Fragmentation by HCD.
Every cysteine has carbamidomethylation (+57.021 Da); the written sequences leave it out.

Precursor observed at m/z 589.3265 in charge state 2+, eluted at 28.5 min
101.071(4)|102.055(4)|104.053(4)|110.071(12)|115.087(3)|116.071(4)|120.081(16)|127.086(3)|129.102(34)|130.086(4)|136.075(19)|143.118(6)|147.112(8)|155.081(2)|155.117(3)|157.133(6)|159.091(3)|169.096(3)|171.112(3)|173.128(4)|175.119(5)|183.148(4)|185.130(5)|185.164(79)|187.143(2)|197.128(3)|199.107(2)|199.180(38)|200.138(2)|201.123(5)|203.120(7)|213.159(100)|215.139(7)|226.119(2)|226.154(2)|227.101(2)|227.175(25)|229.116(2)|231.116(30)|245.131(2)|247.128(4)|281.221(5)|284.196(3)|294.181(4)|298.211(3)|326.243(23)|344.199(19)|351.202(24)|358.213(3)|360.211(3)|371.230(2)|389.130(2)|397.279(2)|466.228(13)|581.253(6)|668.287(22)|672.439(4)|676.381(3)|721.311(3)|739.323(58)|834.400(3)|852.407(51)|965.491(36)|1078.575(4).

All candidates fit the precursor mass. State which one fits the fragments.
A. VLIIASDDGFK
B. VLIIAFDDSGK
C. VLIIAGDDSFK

(A)
Ion types: b and y; matched: 12 for A, 8 for B and 9 for C.

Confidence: 99%
Assigned peaks: 120.08 (immonium F) | 129.10 (y1-H2O) | 130.09 (y1-NH3) | 147.11 (y1) | 157.13 (int(IA-CO)) | 185.13 (int(IA)) | 185.16 (a2) | 199.18 (int(LI-CO)) | 213.16 (b2) | 227.18 (int(LI)) | 294.18 (y2) | 298.21 (int(IIA)) | 326.24 (b3) | 351.20 (y3) | 389.13 (int(ASDD)) | 466.23 (y4) | 581.25 (y5) | 668.29 (y6) | 721.31 (y7-H2O) | 739.32 (y7) | 834.40 (y8-H2O) | 852.41 (y8) | 965.49 (y9) | 1078.58 (y10)